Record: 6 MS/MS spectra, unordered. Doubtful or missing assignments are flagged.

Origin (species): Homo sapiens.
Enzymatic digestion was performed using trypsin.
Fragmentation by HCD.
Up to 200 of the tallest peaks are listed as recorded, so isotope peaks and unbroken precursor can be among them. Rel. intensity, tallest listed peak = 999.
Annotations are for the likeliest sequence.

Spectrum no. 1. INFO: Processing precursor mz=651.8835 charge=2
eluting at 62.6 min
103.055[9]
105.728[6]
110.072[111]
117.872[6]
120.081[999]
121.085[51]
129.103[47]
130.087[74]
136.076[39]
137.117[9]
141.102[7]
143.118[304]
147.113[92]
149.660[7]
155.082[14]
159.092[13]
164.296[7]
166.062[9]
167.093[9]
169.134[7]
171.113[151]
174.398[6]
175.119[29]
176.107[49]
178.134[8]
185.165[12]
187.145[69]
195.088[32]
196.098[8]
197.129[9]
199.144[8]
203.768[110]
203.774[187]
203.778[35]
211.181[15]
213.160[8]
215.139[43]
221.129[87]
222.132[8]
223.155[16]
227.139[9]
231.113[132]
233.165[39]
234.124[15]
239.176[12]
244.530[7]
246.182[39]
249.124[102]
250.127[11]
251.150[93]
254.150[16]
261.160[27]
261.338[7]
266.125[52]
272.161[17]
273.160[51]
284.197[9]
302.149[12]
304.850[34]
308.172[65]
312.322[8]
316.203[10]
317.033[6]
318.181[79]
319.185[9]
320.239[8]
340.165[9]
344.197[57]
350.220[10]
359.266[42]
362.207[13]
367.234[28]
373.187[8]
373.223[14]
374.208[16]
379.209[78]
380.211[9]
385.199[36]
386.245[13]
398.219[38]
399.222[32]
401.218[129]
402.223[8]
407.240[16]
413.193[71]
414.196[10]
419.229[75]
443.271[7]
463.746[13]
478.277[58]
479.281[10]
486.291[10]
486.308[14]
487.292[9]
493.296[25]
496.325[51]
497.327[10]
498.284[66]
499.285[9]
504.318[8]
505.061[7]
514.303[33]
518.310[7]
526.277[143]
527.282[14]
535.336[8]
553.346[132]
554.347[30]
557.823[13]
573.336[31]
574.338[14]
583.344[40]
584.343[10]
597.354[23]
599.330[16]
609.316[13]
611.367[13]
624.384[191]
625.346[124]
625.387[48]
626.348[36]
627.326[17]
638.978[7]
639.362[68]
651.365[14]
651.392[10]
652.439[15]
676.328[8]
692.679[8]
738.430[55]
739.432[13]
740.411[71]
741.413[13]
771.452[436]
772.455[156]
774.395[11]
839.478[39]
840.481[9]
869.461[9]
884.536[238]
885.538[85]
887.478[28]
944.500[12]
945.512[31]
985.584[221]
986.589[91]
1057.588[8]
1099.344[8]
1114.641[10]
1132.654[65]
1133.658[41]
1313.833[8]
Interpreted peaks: y1 = 147.113; y2 = 246.182; y3 = 359.266; y4 = 496.325; y5 = 553.346; y6 = 624.384; y7 = 771.452; y8 = 884.536; y9 = 985.584; y9++ = 493.296; y10 = 1132.654; b2 = 171.113; b3 = 318.181; b4 = 419.229; b9 = 944.500; b10 = 1057.588; y1-H2O = 129.103; y1-NH3 = 130.087; y10-H2O = 1114.641; y10-H2O++ = 557.823; b4-H2O = 401.218; b5-H2O = 514.303; b9-H2O++ = 463.746; a2 = 143.118; GH-CO internal = 167.093; LV-CO internal = 185.165; TL-CO internal = 187.145; GH internal = 195.088; TL-H2O internal = 197.129; LV internal = 213.160; TL internal = 215.139; FT-CO internal = 221.129; HL-CO internal = 223.155; FT-H2O internal = 231.113; LF-CO internal = 233.165; FT internal = 249.124; HL internal = 251.150; LF internal = 261.160; AGH internal = 266.125; GHL internal = 308.172; LFT-H2O internal = 344.197; HLV internal = 350.220; LFT internal = 362.207; AGHL internal = 379.209; GHLV internal = 407.240; FAGH internal = 413.193; H immonium = 110.072; F immonium = 120.081; F immonium iso1 = 121.085; FT-CO internal iso1 = 222.132; FT internal iso1 = 250.127; b3 iso1 = 319.185; AGHL internal iso1 = 380.211; b4-H2O iso1 = 402.223; FAGH internal iso1 = 414.196; y4 iso1 = 497.327; y5 iso1 = 554.347; y6 iso1 = 625.387; y7 iso1 = 772.455; y8 iso1 = 885.538; y9 iso1 = 986.589; y10 iso1 = 1133.658
Top hit: GLFTLFAGHLVK
Confidence: 0.99
Molecular formula: C64H99N15O14
From protein: HEAT repeat-containing protein 1 (HEATR1, Q9H583)
Location: 1949-1960
Neutral mass: 1301.752 Da
Order not fixed by the main ion series: G1-L2

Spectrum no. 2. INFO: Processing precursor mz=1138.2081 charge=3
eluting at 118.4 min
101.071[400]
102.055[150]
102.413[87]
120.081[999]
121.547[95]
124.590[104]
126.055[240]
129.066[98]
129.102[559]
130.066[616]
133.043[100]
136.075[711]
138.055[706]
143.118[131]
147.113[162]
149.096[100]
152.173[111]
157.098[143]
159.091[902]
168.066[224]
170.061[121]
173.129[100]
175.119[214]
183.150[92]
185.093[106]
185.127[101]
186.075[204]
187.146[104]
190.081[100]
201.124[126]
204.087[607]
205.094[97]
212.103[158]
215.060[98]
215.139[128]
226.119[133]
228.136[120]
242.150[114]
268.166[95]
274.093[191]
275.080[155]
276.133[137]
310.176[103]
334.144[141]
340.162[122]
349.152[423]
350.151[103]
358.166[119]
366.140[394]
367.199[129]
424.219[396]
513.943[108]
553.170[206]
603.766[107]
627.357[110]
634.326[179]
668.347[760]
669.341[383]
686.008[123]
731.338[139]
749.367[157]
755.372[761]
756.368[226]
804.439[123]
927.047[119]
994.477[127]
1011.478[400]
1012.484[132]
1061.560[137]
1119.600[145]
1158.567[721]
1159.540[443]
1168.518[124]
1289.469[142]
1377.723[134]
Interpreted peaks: y1 = 147.113; y2 = 310.176; y3 = 367.199; y4 = 424.219; y6 = 668.347; y7 = 755.372; y10 = 1011.478; y11 = 1158.567; b3 = 349.152; y1-H2O = 129.102; y10-NH3 = 994.477; b7-NH3 = 731.338; FGA internal = 276.133; NC[Carbamidomethyl]YD internal = 553.170; Q immonium = 101.071; F immonium = 120.081; C(cam) immonium = 133.043; Y immonium = 136.075; W immonium = 159.091; y10 iso1 = 1012.484
Top hit: ANYLSQALQAGTVWVNC[Carbamidomethyl]YDVFGAQSPFGGYK as its M+1 isotope
Confidence: 0.70
Alternatives: ANYLSQALQAGTVWVN[Deamidated]C[Carbamidomethyl]YDVFGAQSPFGGYK (0.10); ANYLSQALQ[Deamidated]AGTVWVNC[Carbamidomethyl]YDVFGAQSPFGGYK (0.05); ANYLSQ[Deamidated]ALQAGTVWVNC[Carbamidomethyl]YDVFGAQSPFGGYK (0.05)
From protein: Aldehyde dehydrogenase, mitochondrial (ALDH2, P05091)
Location: 456-486
Neutral mass: 3411.602 Da (M+1 peak)

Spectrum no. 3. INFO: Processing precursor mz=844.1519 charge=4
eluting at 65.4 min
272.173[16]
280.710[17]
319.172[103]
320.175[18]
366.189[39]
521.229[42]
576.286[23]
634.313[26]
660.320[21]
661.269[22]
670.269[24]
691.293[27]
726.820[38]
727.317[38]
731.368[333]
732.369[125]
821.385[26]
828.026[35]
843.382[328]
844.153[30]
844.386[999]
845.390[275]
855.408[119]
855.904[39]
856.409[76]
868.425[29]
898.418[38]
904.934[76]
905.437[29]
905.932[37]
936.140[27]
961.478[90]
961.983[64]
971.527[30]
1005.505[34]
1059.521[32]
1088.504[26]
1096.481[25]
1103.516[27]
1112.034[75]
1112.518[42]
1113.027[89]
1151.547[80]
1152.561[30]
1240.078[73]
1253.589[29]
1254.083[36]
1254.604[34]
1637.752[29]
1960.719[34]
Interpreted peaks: y3 = 319.172; y5 = 521.229; y6 = 634.313; y7 = 731.368; y7++ = 366.189; y8 = 868.425; y10 = 1151.547; y10++ = 576.286; y15++ = 855.408; y16++ = 904.934; y17++ = 961.478; b11++ = 670.269; b12++ = 726.820; b21++ = 1253.589; b11-H2O++ = 661.269; b19-NH3++ = 1103.516; precursor++++ = 844.153; y3 iso1 = 320.175; b12++ iso1 = 727.317; y7 iso1 = 732.369; y15++ iso1 = 855.904; y15++ iso2 = 856.409; y16++ iso1 = 905.437; y16++ iso2 = 905.932; y17++ iso1 = 961.983; y10 iso1 = 1152.561; b21++ iso1 = 1254.083
Top hit: EAC[Carbamidomethyl]AHLRDPEC[Carbamidomethyl]LLVATDRDPWHPLSDGSR
Confidence: 0.90
Molecular formula: C142H221N45O47S2
From protein: Chronophin (PDXP, Q96GD0)
Location: 161-189
Neutral mass: 3372.578 Da
Order not fixed by the main ion series: E1-C11, A15-D19, P20-W21, S25-D26, G27-R29

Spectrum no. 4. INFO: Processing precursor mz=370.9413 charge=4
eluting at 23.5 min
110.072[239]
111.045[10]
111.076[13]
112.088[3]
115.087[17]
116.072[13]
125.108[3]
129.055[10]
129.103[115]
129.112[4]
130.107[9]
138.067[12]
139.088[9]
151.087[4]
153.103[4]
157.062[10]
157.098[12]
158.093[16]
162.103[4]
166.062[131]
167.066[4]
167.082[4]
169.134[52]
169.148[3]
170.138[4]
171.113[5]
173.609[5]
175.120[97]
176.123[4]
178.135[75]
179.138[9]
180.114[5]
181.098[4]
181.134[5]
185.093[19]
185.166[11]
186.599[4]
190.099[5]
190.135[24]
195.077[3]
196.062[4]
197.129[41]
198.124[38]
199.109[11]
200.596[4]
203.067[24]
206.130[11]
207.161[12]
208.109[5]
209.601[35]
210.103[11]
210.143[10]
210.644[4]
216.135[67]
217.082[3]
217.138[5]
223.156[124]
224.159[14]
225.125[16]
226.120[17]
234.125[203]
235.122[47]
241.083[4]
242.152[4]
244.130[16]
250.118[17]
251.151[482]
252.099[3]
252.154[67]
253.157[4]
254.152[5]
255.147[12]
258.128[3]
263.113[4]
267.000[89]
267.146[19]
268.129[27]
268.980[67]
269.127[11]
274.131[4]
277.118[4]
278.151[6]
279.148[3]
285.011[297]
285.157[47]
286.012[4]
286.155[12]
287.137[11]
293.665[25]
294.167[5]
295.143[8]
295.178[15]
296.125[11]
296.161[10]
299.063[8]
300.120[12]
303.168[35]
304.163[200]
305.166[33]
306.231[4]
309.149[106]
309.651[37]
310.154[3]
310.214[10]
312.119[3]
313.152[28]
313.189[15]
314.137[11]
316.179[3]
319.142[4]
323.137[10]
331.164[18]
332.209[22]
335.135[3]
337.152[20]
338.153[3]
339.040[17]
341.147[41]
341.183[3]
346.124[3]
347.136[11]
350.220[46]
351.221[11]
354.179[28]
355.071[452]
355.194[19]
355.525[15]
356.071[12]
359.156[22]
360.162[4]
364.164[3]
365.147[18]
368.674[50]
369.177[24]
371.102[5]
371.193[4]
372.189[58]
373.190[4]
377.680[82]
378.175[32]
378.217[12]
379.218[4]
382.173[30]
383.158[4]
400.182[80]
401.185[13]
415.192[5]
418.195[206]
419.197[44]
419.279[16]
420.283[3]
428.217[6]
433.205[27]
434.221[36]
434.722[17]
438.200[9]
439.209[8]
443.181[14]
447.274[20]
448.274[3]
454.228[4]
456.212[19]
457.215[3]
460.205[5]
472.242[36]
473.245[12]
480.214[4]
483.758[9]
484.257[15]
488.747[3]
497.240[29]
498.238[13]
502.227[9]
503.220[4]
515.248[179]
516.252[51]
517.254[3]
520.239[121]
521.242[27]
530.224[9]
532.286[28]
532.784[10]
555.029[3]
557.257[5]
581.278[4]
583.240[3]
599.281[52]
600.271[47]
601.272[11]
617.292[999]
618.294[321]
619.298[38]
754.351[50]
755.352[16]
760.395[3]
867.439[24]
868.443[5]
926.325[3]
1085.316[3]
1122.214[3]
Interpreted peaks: y1 = 175.120; y2 = 304.163; y3 = 433.205; y4 = 520.239; y5 = 617.292; y5++ = 309.149; y6 = 754.351; y6++ = 377.680; y7 = 867.439; y7++ = 434.221; y8++ = 483.758; y9++ = 532.286; y9+++ = 355.194; b2 = 216.135; b3 = 303.168; b4 = 418.195; b4++ = 209.601; b5 = 515.248; b5++ = 258.128; y1-NH3 = 158.093; y2-H2O = 286.155; y2-NH3 = 287.137; y3-H2O = 415.192; y4-H2O = 502.227; y5-H2O = 599.281; y5-NH3 = 600.271; y6-H2O++ = 368.674; y10-NH3++ = 581.278; b2-H2O = 198.124; b2-NH3 = 199.109; b3-H2O = 285.157; b4-H2O = 400.182; b4-H2O++ = 200.596; b5-H2O = 497.240; PS-CO internal = 157.098; PS-H2O internal = 167.082; PV-CO internal = 169.134; PS internal = 185.093; PV internal = 197.129; SD internal = 203.067; SE internal = 217.082; LH-CO internal = 223.156; HP internal = 235.122; LH internal = 251.151; PSE-H2O internal = 296.125; SDP internal = 300.120; PVL internal = 310.214; KSD-H2O internal = 313.152; PSE internal = 314.137; KSD internal = 331.164; SEE internal = 346.124; VLH internal = 350.220; KSDP internal = 428.217; PSEE internal = 443.181; PVLH internal = 447.274; H immonium = 110.072; R-NH3 immonium = 112.088; R immonium = 129.112; H immonium iso1 = 111.076; PV-CO internal iso1 = 170.138; y1 iso1 = 176.123; b4++ iso1 = 210.103; b2 iso1 = 217.138; LH-CO internal iso1 = 224.159; LH internal iso1 = 252.154; LH internal iso2 = 253.157; y2 iso1 = 305.166; y5++ iso1 = 309.651; y5++ iso2 = 310.154; VLH internal iso1 = 351.221; y6-H2O++ iso1 = 369.177; b4-H2O iso1 = 401.185; b4 iso1 = 419.197; y7++ iso1 = 434.722; PVLH internal iso1 = 448.274; b5 iso1 = 516.252; b5 iso2 = 517.254; y4 iso1 = 521.242; y9++ iso1 = 532.784; y5-NH3 iso1 = 601.272; y5 iso1 = 618.294; y5 iso2 = 619.298; y6 iso1 = 755.352; y7 iso1 = 868.443
Top hit: SKSDPVLHPSEER
Confidence: 0.99
Molecular formula: C62H101N19O23
From protein: Endosomal transmembrane epsin interactor 1 (ENTREP1, Q15884)
Location: 273-285
Neutral mass: 1479.736 Da
Order not fixed by the main ion series: S1-K2

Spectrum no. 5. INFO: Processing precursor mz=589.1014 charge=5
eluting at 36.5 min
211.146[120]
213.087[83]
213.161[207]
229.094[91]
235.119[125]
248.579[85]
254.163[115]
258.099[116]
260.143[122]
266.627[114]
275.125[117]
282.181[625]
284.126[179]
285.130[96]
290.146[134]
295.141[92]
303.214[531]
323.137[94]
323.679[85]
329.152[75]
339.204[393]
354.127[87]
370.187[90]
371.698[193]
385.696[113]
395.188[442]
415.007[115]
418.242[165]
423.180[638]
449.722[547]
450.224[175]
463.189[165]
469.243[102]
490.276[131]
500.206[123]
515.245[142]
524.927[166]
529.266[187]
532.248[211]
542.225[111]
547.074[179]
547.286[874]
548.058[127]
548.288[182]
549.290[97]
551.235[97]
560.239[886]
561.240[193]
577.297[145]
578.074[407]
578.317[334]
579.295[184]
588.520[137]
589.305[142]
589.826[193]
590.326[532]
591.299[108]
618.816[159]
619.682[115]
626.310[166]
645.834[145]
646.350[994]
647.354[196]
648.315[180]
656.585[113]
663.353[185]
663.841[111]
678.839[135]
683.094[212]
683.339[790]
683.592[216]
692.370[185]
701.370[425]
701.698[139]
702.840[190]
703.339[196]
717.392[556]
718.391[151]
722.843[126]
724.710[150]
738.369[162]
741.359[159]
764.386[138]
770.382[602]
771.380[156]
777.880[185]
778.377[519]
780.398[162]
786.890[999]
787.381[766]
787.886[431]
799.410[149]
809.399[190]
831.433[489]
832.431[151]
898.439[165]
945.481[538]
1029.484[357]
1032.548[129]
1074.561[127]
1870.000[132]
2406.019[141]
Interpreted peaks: y2 = 303.214; y3 = 418.242; y4 = 547.286; y5 = 646.350; y5++ = 323.679; y6 = 717.392; y7 = 831.433; y8 = 945.481; y12++ = 702.840; y13++ = 738.369; y14++ = 786.890; y14+++ = 524.927; b2 = 213.161; y4-H2O = 529.266; y14-H2O++ = 777.880; y14-NH3++ = 778.377; PAD internal = 284.126; PIQ internal = 339.204; PGMH internal = 423.180; GMHH internal = 463.189; PGMHH internal = 560.239; y4 iso1 = 548.288; y4 iso2 = 549.290; PGMHH internal iso1 = 561.240; y5 iso1 = 647.354; y12++ iso1 = 703.339; y6 iso1 = 718.391; y7 iso1 = 832.431
Top hit: VLPGMHHPIQMKPADSEKNNAVEDRK
Confidence: 0.90
Molecular formula: C125H205N39O39S2
From protein: CUGBP Elav-like family member 1 (CELF1, Q92879)
Location: 84-109
Neutral mass: 2940.471 Da
Order not fixed by the main ion series: V1-L2, P3-K12, D15-K18, R25-K26

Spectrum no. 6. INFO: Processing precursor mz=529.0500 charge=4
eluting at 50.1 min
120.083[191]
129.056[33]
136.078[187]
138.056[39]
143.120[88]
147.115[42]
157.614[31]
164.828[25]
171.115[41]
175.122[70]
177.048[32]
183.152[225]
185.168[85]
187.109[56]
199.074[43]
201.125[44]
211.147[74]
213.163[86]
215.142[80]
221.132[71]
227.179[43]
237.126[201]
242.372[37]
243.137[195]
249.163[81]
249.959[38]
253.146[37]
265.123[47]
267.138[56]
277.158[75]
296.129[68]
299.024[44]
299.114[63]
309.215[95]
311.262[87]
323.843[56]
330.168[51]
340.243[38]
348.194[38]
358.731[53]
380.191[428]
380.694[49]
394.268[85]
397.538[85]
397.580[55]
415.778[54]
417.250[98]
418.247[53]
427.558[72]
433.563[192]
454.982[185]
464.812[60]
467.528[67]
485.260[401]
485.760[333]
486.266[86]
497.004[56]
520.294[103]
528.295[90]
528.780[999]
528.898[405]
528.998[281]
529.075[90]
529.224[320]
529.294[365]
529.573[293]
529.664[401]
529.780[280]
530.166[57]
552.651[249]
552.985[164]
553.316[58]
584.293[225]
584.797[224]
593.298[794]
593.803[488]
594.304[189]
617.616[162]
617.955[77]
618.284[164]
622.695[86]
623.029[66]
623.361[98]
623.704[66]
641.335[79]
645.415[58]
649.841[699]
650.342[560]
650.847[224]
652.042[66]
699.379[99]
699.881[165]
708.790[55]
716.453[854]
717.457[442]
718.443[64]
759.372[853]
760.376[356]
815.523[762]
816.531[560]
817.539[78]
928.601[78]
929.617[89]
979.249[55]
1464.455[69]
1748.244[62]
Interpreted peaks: y1 = 175.122; y3 = 418.247; y4++ = 267.138; y6 = 759.372; y6++ = 380.191; y8++ = 485.260; y8+++ = 323.843; y10++ = 593.298; y11++ = 649.841; y11+++ = 433.563; y12++ = 699.379; b2 = 213.163; b5 = 645.415; b6 = 716.453; b6++ = 358.731; b7 = 815.523; b8 = 928.601; b8++ = 464.812; y10-H2O++ = 584.293; y11-NH3++ = 641.335; a2 = 185.168; AV-CO internal = 143.120; AV internal = 171.115; PI-CO internal = 183.152; PI internal = 211.147; LE-CO internal = 215.142; LE internal = 243.137; YL-CO internal = 249.163; YL internal = 277.158; LES internal = 330.168; YLA internal = 348.194; Y immonium = 136.078; y6++ iso1 = 380.694; y8++ iso1 = 485.760; y8++ iso2 = 486.266; y10-H2O++ iso1 = 584.797; y10++ iso1 = 593.803; y10++ iso2 = 594.304; y11++ iso1 = 650.342; y11++ iso2 = 650.847; y12++ iso1 = 699.881; b6 iso1 = 717.457; y6 iso1 = 760.376; b7 iso1 = 816.531; b7 iso2 = 817.539
Top hit: VLRYLAVLESPIPEDKDR
Confidence: 0.99
Molecular formula: C95H157N25O29
From protein: EF-hand domain-containing protein 1 (EFHC1, Q5JVL4)
Location: 419-436
Neutral mass: 2112.171 Da
Order not fixed by the main ion series: V1-L2, R3-L5, E9-S10, P11-I12, P13-E14, K16-D17